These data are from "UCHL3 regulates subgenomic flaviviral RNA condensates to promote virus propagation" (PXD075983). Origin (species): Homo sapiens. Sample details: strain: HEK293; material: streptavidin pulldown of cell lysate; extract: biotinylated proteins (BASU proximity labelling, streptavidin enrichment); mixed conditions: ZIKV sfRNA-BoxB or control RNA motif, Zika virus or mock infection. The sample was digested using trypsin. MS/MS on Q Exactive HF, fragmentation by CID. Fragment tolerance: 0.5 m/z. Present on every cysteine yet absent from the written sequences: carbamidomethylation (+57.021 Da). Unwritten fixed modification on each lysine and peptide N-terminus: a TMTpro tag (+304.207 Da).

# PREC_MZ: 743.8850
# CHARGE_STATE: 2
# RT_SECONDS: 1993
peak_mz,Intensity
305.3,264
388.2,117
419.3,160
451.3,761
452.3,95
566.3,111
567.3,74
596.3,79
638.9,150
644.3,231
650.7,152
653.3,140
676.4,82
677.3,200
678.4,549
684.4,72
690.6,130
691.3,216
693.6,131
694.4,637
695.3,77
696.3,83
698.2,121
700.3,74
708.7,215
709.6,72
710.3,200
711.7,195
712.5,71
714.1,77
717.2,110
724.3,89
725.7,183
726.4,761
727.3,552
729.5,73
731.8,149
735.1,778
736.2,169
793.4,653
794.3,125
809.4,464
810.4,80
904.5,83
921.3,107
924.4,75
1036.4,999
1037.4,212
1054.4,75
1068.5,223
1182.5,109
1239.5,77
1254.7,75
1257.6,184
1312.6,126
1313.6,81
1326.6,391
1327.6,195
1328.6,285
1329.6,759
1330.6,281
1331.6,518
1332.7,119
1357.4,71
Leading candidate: NGSDDQDK
Assignment confidence: 99%
Other contenders: none in contention
Mods: only the fixed ones
Elemental formula: C48[13C]14H101N13[15N]4O24
Calculated monoisotopic mass: 1485.7556 Da
Bond coverage: 6 of 7
Protein match: Kinectin (KTN1, Q86UP2)
Precursor neutral mass: 1485.755 Da
Order not fixed by the main ion series: G2-S3
Peak identities: 451.3 [y1], 566.3 [y2], 694.4 [y3], 809.4 [y4], 924.4 [y5], 1068.5 [y7], 419.3 [b1], 678.4 [b4], 793.4 [b5], 921.3 [b6], 1036.4 [b7], 676.4 [y3-H2O], 677.3 [y3-NH3], 904.5 [b6-NH3], 735.1 [precursor-H2O(2+)], 452.3 [y1 13C], 695.3 [y3 13C], 794.3 [b5 13C], 810.4 [y4 13C], 1037.4 [b7 13C]